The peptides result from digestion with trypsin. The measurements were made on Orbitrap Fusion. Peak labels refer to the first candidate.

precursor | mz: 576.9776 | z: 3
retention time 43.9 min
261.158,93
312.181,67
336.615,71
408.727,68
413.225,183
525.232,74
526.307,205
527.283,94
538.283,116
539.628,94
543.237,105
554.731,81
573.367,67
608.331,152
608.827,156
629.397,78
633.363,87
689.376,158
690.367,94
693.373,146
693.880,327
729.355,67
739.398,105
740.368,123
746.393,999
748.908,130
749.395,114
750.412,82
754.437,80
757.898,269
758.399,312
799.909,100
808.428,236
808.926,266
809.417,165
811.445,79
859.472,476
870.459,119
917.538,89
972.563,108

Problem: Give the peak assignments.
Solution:
- y2, 312.181
- y3, 413.225
- y4, 526.307
- y5, 689.376
- y6, 746.393
- y7, 859.472
- y8, 972.563
- y10²⁺, 608.331
- y12²⁺, 693.373
- y13²⁺, 757.898
- y14²⁺, 808.428
- b8, 870.459
- y6-NH3, 729.355
- y13-H2O²⁺, 748.908
- y13-NH3²⁺, 749.395
- y14-NH3²⁺, 799.909
- y10²⁺ M+1, 608.827
- y13²⁺ M+1, 758.399
- y14²⁺ M+1, 808.926

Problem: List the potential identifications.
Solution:
1. LTEGIDQLLGYLTHR, near certain, 99%

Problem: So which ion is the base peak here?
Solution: The peak at m/z 746.393 comes from y6, that is, the last 6 residues (GYLTHR), charge 1+.

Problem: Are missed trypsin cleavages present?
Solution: No missed sites.